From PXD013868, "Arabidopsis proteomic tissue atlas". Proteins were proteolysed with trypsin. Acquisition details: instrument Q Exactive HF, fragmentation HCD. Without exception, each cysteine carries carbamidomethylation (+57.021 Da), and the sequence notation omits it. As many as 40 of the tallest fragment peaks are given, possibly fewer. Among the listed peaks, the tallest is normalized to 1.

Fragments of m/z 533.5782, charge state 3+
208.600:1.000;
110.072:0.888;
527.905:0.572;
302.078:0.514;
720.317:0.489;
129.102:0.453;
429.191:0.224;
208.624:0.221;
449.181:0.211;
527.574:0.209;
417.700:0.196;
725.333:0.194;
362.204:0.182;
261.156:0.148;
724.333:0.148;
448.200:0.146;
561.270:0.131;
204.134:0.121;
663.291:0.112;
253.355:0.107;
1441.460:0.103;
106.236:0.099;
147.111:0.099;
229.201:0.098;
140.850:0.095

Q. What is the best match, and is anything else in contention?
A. {"QEAHIYHGDGETGGK": "99%"}

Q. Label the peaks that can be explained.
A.
- 147.111: y1
- 204.134: y2
- 261.156: y3
- 362.204: y4
- 663.291: y7
- 720.317: y8
- 429.191: y9^2
- 129.102: y1-H2O
- 449.181: b4-NH3
- 527.574: parent-H2O^3
- 527.905: parent-NH3^3
- 110.072: immonium H

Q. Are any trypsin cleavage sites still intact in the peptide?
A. Zero missed sites.

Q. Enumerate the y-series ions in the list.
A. y1, y2, y3, y4, y7, y8 and y9.

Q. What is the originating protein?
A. Beta-galactosidase 9 (BGAL9, Q9SCV3), residues 372 to 386; number of other genes with the same peptide: 4.

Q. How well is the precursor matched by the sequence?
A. The error is +0.4 ppm, given a calculated m/z of 533.5780.